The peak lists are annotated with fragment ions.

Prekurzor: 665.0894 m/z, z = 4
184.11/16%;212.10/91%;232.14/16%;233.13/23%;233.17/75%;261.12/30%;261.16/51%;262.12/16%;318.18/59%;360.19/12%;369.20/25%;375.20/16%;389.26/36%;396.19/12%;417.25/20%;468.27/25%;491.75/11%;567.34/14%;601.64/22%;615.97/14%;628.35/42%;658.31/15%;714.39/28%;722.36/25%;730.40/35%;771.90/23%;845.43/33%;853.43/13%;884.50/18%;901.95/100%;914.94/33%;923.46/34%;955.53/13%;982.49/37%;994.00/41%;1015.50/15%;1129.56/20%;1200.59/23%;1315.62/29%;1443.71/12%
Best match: no peptide assigned

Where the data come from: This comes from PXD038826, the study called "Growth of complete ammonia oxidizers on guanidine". The sample was taken from Candidatus Nitrospira inopinata. Protein cleavage by trypsin. Spectra were recorded on Q Exactive HF using HCD fragmentation.